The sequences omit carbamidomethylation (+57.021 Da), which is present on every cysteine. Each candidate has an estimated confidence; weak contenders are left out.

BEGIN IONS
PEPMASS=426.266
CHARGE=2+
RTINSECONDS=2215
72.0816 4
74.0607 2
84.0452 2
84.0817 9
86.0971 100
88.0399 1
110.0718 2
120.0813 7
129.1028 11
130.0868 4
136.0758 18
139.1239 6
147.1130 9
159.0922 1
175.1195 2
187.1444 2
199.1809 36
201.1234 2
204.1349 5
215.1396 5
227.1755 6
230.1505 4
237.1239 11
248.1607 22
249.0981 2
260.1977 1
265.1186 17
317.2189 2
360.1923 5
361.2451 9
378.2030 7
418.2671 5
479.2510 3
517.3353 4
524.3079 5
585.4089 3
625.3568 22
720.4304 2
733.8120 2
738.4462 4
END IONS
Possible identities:
  LITYITK (confidence 99%)
Mods: none | Theoretical neutral mass: 850.5164 Da | Intensity explained: 86% | Bonds covered: 6 of 6 | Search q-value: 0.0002 | Neutral mass: 850.517 Da
Labelled peaks: 74.0607 -> immonium T, 84.0817 -> immonium K-17, 86.0971 -> immonium L/I, 129.1028 -> y1-18, 130.0868 -> y1-17, 136.0758 -> immonium Y, 147.1130 -> y1, 187.1444 -> int. IT-28, 199.1809 -> a2, 215.1396 -> int. IT, 227.1755 -> b2, 230.1505 -> y2-18, 237.1239 -> int. TY-28, 248.1607 -> y2, 265.1186 -> int. TY, 360.1923 -> int. ITY-18, 361.2451 -> y3, 378.2030 -> int. ITY, 479.2510 -> int. TYIT, 524.3079 -> y4, 625.3568 -> y5, 720.4304 -> y6-18, 738.4462 -> y6

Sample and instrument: Sample conditions: organism: Treponema phagedenis; material: cell pellet. The proteins had been digested by trypsin. Instrument of acquisition: Q Exactive.